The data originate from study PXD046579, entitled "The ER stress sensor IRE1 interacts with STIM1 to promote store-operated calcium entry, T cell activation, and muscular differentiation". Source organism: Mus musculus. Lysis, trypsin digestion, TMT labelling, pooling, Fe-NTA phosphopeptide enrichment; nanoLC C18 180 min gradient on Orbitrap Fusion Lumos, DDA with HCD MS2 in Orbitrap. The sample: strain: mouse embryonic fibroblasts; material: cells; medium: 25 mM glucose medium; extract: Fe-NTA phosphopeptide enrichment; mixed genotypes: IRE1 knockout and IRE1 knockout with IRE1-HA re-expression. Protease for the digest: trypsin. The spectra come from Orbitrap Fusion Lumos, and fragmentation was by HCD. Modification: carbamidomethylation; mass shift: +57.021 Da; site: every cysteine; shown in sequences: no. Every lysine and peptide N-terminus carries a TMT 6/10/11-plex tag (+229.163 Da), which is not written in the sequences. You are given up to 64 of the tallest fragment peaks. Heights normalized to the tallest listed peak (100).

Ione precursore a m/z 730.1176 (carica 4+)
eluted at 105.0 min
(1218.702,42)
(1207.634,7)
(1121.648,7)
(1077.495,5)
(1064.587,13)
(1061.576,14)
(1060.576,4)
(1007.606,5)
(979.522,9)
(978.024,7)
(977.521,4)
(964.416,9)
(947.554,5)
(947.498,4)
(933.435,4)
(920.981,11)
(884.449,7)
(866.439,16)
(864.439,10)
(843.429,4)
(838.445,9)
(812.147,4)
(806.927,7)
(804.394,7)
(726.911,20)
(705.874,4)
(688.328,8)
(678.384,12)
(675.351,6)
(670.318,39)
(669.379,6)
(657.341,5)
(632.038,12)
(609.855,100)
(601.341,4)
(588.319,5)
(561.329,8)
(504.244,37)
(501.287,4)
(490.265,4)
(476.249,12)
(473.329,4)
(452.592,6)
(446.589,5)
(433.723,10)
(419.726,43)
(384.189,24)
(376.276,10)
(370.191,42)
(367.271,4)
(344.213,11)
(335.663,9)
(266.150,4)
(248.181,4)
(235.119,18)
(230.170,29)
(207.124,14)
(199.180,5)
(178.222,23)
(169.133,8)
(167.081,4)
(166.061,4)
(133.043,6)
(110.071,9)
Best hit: NCPS(ph)PVLIDCPHPNCNKK
Estimated probability: 99%
Other contenders: none
Calculated mass: 2916.4418 Da | Error: -0.2 ppm | Intensity explained: 59% | Backbone bonds with an ion: 13 of 17 | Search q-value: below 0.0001 | Order not fixed by the main ion series: P3-V6, C15-N16
Assignments: 376.276 = y1; 367.271 = y2 2+; 1007.606 = y4; 1121.648 = y5; 561.329 = y5 2+; 1218.702 = y6; 609.855 = y6 2+; 678.384 = y7 2+; 452.592 = y7 3+; 726.911 = y8 2+; 806.927 = y9 2+; 864.439 = y10 2+; 920.981 = y11 2+; 977.521 = y12 2+; 344.213 = b1; 504.244 = b2; 964.416 = b6; 1077.495 = b7; 601.341 = y6-NH3 2+; 670.318 = b4-H3PO4; 866.439 = b6-H3PO4; 979.522 = b7-H3PO4; 476.249 = a2; 207.124 = internal PH-CO; 235.119 = internal PH; 843.429 = internal PNCNK; 110.071 = immonium H; 133.043 = immonium C(cam); 230.170 = tag ion; 978.024 = y12 2+ M+1